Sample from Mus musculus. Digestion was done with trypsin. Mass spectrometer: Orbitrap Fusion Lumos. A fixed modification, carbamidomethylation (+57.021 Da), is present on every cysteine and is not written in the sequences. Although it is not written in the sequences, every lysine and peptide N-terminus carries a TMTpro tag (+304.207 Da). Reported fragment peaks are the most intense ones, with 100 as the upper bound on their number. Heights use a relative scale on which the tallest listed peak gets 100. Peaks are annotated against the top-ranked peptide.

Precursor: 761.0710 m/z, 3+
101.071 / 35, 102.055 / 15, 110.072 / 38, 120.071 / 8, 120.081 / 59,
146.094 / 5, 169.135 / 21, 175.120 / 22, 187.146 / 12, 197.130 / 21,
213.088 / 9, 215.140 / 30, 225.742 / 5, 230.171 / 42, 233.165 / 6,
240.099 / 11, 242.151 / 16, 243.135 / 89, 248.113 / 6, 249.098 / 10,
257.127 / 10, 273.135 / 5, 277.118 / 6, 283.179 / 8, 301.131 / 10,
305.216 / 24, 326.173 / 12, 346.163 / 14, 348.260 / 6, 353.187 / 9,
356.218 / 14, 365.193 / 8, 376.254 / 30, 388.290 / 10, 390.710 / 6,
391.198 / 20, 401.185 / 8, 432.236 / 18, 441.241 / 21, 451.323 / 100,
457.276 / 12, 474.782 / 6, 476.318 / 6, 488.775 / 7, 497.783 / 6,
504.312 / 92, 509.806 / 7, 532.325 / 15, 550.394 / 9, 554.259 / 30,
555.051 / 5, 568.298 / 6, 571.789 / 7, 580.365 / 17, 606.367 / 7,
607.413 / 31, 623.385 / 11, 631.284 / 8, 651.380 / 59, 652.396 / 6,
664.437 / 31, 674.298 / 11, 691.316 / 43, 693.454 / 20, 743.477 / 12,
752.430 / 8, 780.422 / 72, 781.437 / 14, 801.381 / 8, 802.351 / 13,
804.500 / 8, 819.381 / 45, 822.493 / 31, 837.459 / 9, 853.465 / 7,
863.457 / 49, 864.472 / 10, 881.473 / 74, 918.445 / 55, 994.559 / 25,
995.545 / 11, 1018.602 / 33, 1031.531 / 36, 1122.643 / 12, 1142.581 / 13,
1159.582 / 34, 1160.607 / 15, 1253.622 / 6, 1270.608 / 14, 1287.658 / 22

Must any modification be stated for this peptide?
Nope.

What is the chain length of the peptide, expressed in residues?
Length: 16 residues.

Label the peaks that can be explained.
y1+ 175.120
y3+ 391.198
y4+ 554.259
y5+ 691.316
y5++ 346.163
y6+ 819.381
y7+ 918.445
y8+ 1031.531
y9+ 1159.582
y10+ 1287.658
b1+ 376.254
b2+ 504.312
b3+ 651.380
b4+ 780.422
b5+ 881.473
b6+ 994.559
b12++ 864.472
y5-NH3+ 674.298
y6-NH3+ 802.351
y6-H2O++ 401.185
y9-NH3+ 1142.581
y9-NH3++ 571.789
y10-NH3+ 1270.608
b5-H2O+ 863.457
a1+ 348.260
a2+ 476.318
a3+ 623.385
a4+ 752.430
internal-TL-CO 187.146
internal-TL-H2O 197.130
internal-TL 215.140
internal-LQ 242.151
internal-QQ 257.127
internal-HY-CO 273.135
internal-FE 277.118
internal-HY 301.131
internal-VQH 365.193
immonium Q 101.071
immonium E 102.055
immonium H 110.072
immonium F 120.081
intact tag 305.216

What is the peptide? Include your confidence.
AQFETLQQLVQHYSER (prob. 99%)